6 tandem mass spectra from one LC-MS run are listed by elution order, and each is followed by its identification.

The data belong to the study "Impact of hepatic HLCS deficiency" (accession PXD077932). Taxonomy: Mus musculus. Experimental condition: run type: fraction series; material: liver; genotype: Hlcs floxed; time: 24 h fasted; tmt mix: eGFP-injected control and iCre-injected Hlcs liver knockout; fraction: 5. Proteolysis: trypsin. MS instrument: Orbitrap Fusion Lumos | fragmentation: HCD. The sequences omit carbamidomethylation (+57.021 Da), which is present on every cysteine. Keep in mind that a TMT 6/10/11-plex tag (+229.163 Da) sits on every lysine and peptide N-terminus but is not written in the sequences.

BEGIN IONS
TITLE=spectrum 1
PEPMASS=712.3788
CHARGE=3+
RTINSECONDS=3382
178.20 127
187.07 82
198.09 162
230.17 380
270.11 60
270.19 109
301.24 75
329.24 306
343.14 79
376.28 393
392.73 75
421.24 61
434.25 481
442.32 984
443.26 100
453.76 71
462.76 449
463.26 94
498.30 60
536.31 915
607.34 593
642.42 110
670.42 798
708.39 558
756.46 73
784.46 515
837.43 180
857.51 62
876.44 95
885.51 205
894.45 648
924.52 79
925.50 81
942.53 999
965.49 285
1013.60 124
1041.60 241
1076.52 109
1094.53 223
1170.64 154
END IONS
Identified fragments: 376.28 = y1 | 536.31 = y2 | 607.34 = y3 | 708.39 = y4 | 837.43 = y5 | 894.45 = y6 | 965.49 = y7 | 1094.53 = y8 | 329.24 = b1 | 442.32 = b2 | 670.42 = b4 | 784.46 = b5 | 885.51 = b6 | 942.53 = b7 | 1041.60 = b8 | 1170.64 = b9 | 876.44 = y6-18 | 1076.52 = y8-18 | 924.52 = b7-18 | 925.50 = b7-17 | 301.24 = a1 | 642.42 = a4 | 756.46 = a5 | 857.51 = a6 | 1013.60 = a8 | 187.07 = int GE | 343.14 = int PMN | 230.17 = cleaved tag
Candidate: VLPMNTGVEAGETACK
Certainty: 99%
PTMs: only the fixed ones
Calculated monoisotopic mass: 2134.1168 Da
Intensity explained: 83%
Bond coverage: 14 of 15
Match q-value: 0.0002
Species: Mus musculus
Precursor neutral mass: 2134.115 Da

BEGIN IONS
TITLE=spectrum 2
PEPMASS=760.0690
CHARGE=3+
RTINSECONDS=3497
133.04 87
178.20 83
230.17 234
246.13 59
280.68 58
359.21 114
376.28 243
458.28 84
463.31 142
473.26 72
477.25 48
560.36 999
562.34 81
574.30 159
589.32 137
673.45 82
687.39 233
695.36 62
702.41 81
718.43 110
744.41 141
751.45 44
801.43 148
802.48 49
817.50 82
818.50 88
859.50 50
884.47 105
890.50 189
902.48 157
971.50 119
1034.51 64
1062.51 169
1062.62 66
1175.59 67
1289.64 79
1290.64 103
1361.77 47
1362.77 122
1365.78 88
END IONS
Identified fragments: 376.28 = y1 | 463.31 = y2 | 560.36 = y3 | 280.68 = y3^2+ | 673.45 = y4 | 890.50 = y6 | 473.26 = b2 | 574.30 = b3 | 687.39 = b4 | 744.41 = b5 | 801.43 = b6 | 902.48 = b7 | 1062.51 = b8 | 1175.59 = b9 | 1289.64 = b10 | 884.47 = b7-18 | 1034.51 = a8 | 133.04 = C(cam) immonium | 230.17 = cleaved tag | 1290.64 = b10 isotope
Candidate: NETLGGTCLNVGCIPSK
Certainty: 99%
PTMs: only the fixed ones
Calculated monoisotopic mass: 2277.1863 Da
Intensity explained: 69%
Bond coverage: 14 of 16
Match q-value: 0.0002
Species: Mus musculus
Precursor neutral mass: 2277.185 Da
Likely interfering peptide: EVMIVGVGEK, charge 2, m/z 759.95; its peaks: 458.28 = b2 | 562.34 = y3 | 589.32 = b3 | 702.41 = b4 | 718.43 = y5 | 817.50 = y6

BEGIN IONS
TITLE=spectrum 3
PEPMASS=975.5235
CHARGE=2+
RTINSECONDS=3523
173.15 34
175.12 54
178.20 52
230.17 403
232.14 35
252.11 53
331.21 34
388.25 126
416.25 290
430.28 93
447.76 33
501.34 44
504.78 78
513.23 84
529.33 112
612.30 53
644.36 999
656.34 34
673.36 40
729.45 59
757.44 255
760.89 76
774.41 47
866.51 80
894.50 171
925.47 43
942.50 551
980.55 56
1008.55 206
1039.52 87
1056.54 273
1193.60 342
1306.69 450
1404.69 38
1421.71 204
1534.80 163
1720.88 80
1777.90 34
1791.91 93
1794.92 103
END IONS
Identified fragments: 175.12 = y1 | 232.14 = y2 | 331.21 = y3 | 430.28 = y4 | 673.36 = y6 | 774.41 = y7 | 942.50 = y9 | 1056.54 = y10 | 1193.60 = y11 | 1306.69 = y12 | 1421.71 = y13 | 1534.80 = y14 | 416.25 = b1 | 529.33 = b2 | 644.36 = b3 | 757.44 = b4 | 894.50 = b5 | 1008.55 = b6 | 760.89 = b11^2+ | 656.34 = y6-17 | 925.47 = y9-17 | 1039.52 = y10-17 | 1404.69 = y13-17 | 388.25 = a1 | 501.34 = a2 | 729.45 = a4 | 866.51 = a5 | 980.55 = a6 | 252.11 = int HN | 513.23 = int PATNE | 612.30 = int PATNEV | 230.17 = cleaved tag
Candidate: WIDIHNPATNEVVGR
Certainty: 99%
PTMs: only the fixed ones
Calculated monoisotopic mass: 1949.0322 Da
Intensity explained: 92%
Bond coverage: 12 of 14
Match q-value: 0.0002
Species: Mus musculus
Precursor neutral mass: 1949.032 Da

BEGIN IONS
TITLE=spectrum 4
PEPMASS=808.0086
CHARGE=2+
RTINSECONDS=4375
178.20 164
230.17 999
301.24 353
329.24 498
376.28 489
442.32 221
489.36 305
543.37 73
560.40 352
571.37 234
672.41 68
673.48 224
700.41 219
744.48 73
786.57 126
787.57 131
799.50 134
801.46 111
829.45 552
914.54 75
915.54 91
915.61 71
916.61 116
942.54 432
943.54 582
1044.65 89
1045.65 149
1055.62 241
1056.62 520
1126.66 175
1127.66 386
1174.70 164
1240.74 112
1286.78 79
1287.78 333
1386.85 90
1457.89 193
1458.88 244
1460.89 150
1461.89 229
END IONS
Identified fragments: 376.28 = y1 | 489.36 = y2 | 560.40 = y3 | 673.48 = y4 | 786.57 = y5 | 915.61 = y6 | 1044.65 = y7 | 1286.78 = y9 | 329.24 = b1 | 442.32 = b2 | 571.37 = b3 | 700.41 = b4 | 829.45 = b5 | 942.54 = b6 | 1055.62 = b7 | 1126.66 = b8 | 301.24 = a1 | 543.37 = a3 | 672.41 = a4 | 801.46 = a5 | 914.54 = a6 | 230.17 = cleaved tag
Candidate: VLEEELLALK
Certainty: 99%
PTMs: only the fixed ones
Calculated monoisotopic mass: 1614.0010 Da
Intensity explained: 61%
Bond coverage: 9 of 9
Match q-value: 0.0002
Species: Mus musculus
Precursor neutral mass: 1614.003 Da

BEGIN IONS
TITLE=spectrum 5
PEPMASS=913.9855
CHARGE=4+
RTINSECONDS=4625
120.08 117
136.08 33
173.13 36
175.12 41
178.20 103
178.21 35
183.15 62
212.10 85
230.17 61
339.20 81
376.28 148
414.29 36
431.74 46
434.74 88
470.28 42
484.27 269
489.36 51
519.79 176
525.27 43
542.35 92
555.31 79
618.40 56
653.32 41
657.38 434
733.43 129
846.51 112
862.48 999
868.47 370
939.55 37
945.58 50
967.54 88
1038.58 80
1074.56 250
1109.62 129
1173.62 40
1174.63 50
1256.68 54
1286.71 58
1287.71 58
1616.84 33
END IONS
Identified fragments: 175.12 = y1 | 862.48 = y8 | 431.74 = y8^2+ | 1074.56 = y10 | 1173.62 = y11 | 1286.71 = y12 | 414.29 = b2 | 542.35 = b3 | 657.38 = b4 | 868.47 = b6 | 967.54 = b7 | 1038.58 = b8 | 1109.62 = b9 | 1256.68 = b10 | 939.55 = a7 | 212.10 = int PN | 339.20 = int PIQ | 525.27 = int PIQGE | 120.08 = F immonium | 136.08 = Y immonium | 230.17 = cleaved tag | 1174.63 = y11 isotope | 1287.71 = y12 isotope
Candidate: ALQDPNVAAFMVEPIQGEAGVIVPDPGYLTGVR
Certainty: 90%
PTMs: only the fixed ones
Calculated monoisotopic mass: 3651.9174 Da
Intensity explained: 68%
Bond coverage: 13 of 32
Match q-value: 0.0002
Species: Mus musculus
Precursor neutral mass: 3651.913 Da

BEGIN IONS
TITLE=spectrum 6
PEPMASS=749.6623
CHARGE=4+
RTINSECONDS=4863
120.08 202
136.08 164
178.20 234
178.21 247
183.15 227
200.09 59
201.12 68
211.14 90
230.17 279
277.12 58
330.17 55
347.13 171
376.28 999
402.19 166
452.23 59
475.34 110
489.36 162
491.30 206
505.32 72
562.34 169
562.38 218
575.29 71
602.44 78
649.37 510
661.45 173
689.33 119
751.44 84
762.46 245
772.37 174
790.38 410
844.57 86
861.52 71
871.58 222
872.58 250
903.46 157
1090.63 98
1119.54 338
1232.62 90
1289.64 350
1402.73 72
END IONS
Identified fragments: 376.28 = y1 | 491.30 = y2 | 562.34 = y3 | 649.37 = y4 | 762.46 = y5 | 861.52 = y6 | 1090.63 = y9 | 575.29 = b3 | 689.33 = b4 | 790.38 = b5 | 903.46 = b6 | 1119.54 = b8 | 1232.62 = b9 | 1289.64 = b10 | 1402.73 = b11 | 772.37 = b5-18 | 201.12 = int TV | 330.17 = int ITD | 136.08 = Y immonium | 230.17 = cleaved tag
Candidate: EDTNTITDLGILYGGIGATVISADK
Certainty: 99%
PTMs: only the fixed ones
Calculated monoisotopic mass: 2994.6167 Da
Intensity explained: 61%
Bond coverage: 15 of 24
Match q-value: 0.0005
Species: Mus musculus
Precursor neutral mass: 2994.620 Da